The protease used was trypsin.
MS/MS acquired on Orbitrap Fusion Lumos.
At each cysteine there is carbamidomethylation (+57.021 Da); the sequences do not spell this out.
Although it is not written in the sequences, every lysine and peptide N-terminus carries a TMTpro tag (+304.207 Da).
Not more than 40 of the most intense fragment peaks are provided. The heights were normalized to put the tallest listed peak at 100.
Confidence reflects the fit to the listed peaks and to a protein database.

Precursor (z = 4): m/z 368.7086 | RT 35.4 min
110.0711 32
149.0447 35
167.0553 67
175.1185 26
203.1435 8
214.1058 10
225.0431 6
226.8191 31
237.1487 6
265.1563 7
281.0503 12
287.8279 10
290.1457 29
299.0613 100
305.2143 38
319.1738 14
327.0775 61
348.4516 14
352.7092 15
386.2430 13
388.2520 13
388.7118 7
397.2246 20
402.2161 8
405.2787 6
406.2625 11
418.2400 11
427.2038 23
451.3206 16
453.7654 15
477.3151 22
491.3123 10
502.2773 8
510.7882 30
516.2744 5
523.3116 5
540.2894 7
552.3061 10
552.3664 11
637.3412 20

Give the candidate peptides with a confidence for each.
#1 M(+15.99)NIRPLHDR [99%]

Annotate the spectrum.
110.0711 imm H | 175.1185 y1 | 214.1058 y3²⁺ | 290.1457 y2 | 305.2143 intact tag | 319.1738 y5²⁺ | 352.7092 precursor-CH4SO⁴⁺ | 388.7118 y6-NH3²⁺ | 397.2246 y6²⁺ | 418.2400 b4²⁺ | 427.2038 y3 | 453.7654 y7²⁺ | 502.2773 y8-NH3²⁺ | 510.7882 y8²⁺ | 523.3116 b6²⁺ | 540.2894 y4 | 637.3412 y5

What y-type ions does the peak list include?
y1, y2, y3, y4, y5, y6, y7 and y8.

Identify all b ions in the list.
b4 and b6.

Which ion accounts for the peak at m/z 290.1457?
Ion: y2. m/z: 290.1457. Corresponds to the last 2 residues (DR), charge 1+.

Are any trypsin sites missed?
It has none.